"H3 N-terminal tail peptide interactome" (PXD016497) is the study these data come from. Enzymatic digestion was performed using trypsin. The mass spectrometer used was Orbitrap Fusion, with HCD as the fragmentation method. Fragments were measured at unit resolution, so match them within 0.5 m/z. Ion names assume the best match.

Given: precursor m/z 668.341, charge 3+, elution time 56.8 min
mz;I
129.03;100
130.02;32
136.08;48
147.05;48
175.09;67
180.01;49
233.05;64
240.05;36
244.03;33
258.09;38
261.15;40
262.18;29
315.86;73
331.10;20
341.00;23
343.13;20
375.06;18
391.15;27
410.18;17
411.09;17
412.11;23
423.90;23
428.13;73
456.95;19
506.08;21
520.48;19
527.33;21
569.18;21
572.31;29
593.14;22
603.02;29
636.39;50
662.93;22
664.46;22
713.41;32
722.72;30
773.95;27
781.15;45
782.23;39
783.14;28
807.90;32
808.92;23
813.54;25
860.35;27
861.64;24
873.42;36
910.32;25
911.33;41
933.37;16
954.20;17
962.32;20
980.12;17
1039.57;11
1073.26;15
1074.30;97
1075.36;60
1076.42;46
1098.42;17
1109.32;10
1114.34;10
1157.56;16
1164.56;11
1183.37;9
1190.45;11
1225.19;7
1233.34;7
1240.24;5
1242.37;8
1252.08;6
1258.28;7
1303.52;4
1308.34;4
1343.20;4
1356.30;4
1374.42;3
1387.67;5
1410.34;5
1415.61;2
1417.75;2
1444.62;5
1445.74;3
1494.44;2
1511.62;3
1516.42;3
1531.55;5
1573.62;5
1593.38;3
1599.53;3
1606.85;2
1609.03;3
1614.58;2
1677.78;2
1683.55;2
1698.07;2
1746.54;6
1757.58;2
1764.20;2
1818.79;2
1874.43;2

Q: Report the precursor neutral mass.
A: It is 2002.001 Da, since (m/z − 1.00728) × 3 gives that value.

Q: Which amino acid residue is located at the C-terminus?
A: K, that is, lysine.

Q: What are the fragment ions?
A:
y1-18: 129.03
y1: 147.05
b2-18: 240.05
b2: 258.09
b8(2+): 423.90
b4-18: 428.13
y5: 572.31
y13(2+): 722.72
y15(2+): 807.90
y7: 813.54
y16(2+): 873.42
y10: 1157.56
b11: 1190.45
b12: 1303.52
y12: 1387.67
y13: 1444.62
y13+i: 1445.74

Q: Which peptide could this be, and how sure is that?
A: KEMGLGDDNDDLKALIQK, probability 98%

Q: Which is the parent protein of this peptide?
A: DnaJ homolog subfamily C member 9 (XELAEV_18034826mg, A0A974CEM3), residues 247 to 264; number of other genes with the same peptide: 1.